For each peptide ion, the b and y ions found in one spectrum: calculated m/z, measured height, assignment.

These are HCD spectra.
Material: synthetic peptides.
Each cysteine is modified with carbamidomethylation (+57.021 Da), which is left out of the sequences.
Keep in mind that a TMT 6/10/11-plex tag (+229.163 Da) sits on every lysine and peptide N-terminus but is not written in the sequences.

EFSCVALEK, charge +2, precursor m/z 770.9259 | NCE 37
359.213 100 b1
376.276 81 y1
505.318 49 y2
506.281 38 b2
593.313 33 b3
618.402 44 y3
689.440 62 y4
753.344 82 b4
788.508 23 y5
852.412 64 b5
923.449 89 b6
948.539 17 y6
1035.571 24 y7
1036.533 38 b7
1165.576 24 b8
1182.639 24 y8

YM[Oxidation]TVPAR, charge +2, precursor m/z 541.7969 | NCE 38
175.119 100 y1
246.156 2 y2
343.209 18 y3
393.234 28 b1
442.277 29 y4
540.269 5 b2
543.325 14 y5
641.317 17 b3
690.360 3 y6
740.385 18 b4
908.475 5 b6

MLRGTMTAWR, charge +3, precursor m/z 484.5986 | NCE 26
175.119 70 y1
315.702 51 b3++
344.212 8 b4++
361.198 17 y2
432.235 18 y3
460.256 10 b6++
474.295 16 b2
510.780 20 b7++
533.283 56 y4
546.299 100 b8++
639.338 81 b9++
664.324 18 y5
765.371 9 y6
822.393 30 y7
1091.578 13 y9

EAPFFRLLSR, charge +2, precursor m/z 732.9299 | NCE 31
175.119 32 y1
262.151 6 y2
359.213 47 b1
375.235 3 y3
430.250 29 b2
488.319 8 y4
489.274 10 b6++
518.309 7 y8++
545.816 3 b7++
553.827 100 y9++
602.358 7 b8++
645.874 17 b9++
674.371 7 b4
791.489 2 y6
821.440 3 b5
977.541 5 b6
1035.610 13 y8
1090.625 5 b7
1106.647 20 y9
1203.709 3 b8
1290.741 21 b9

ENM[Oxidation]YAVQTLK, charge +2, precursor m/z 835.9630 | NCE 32
359.213 53 b1
376.276 100 y1
473.256 35 b2
489.360 35 y2
590.407 47 y3
620.291 18 b3
718.466 65 y4
783.354 12 b4
817.534 41 y5
854.392 24 b5
888.572 35 y6
953.460 24 b6
1051.635 29 y7
1081.519 24 b7
1182.566 12 b8
1295.650 6 b9

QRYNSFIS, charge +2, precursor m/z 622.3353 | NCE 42
106.050 10 y1
219.134 15 y2
358.229 30 b1
396.222 44 b4++
439.738 100 b5++
513.272 67 b6++
514.330 9 b2
569.814 12 b7++
677.393 5 b3
791.436 15 b4
878.468 36 b5
1025.537 31 b6

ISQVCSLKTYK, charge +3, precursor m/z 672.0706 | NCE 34
343.254 65 b1
376.276 38 y1
430.286 19 b2
499.326 27 y4++
539.339 26 y2
555.868 15 y5++
558.345 28 b3
599.384 19 y6++
640.387 46 y3
657.413 47 b4
679.399 47 y7++
687.913 47 b8++
728.934 24 y8++
738.436 19 b9++
792.963 15 y9++
817.444 8 b5
819.968 11 b10++
836.479 100 y10++
904.476 7 b6
1017.560 5 b7
1197.761 3 y6
1357.791 3 y7

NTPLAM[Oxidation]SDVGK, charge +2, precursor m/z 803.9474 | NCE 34
344.213 70 b1
376.276 20 y1
433.297 45 y2
445.261 100 b2
532.366 66 y3
581.821 5 y9++
632.344 2 y10++
647.393 14 y4
655.398 19 b4
726.435 19 b5
734.425 18 y5
873.470 2 b6
881.460 3 y6
952.497 3 y7
1075.529 5 b8
1162.634 6 y9
1174.598 1 b9

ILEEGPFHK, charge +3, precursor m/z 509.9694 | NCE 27
257.171 61 y2++
330.705 6 y3++
343.254 7 b1
376.276 64 y1
379.232 23 y4++
407.742 100 y5++
456.338 6 b2
472.264 28 y6++
513.335 66 y2
576.816 24 b8++
585.381 32 b3
593.327 5 y8++
660.403 15 y3
714.424 51 b4
757.456 3 y4
771.445 54 b5
1015.566 23 b7

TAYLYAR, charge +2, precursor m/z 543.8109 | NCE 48
175.119 100 y1
246.156 13 y2
331.218 28 b1
402.255 83 b2
409.219 9 y3
522.303 8 y4
565.318 97 b3
678.402 25 b4
685.367 5 y5
756.404 7 y6
841.466 3 b5

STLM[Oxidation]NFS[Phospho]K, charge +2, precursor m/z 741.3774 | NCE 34
317.202 73 b1
376.276 100 y1
418.250 77 b2
531.334 87 b3
543.274 6 y2
678.369 25 b4
792.412 17 b5
939.481 9 b6

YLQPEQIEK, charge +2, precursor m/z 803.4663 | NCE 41
376.276 38 y1
393.234 100 b1
505.318 34 y2
506.318 64 b2
618.402 16 y3
634.376 47 b3
731.429 1 b4
746.461 11 y4
860.472 8 b5
875.504 5 y5
972.556 32 y6
988.530 6 b6
1100.615 2 y7
1101.614 3 b7
1213.699 2 y8

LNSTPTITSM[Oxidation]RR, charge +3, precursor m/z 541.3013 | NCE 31
175.119 44 y1
343.254 22 b1
489.263 11 y8++
544.329 33 b3
640.325 11 y11++
645.377 100 b4
724.392 22 b11++
843.477 33 b6

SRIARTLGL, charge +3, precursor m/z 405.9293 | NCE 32
132.102 100 y1
189.123 94 y2
237.155 82 b2++
293.697 6 b3++
302.207 6 y3
317.202 24 b1
329.216 9 b4++
407.266 6 b5++
457.790 6 b6++
514.332 6 b7++
542.843 9 b8++
559.356 24 y5
630.393 41 y6
743.477 29 y7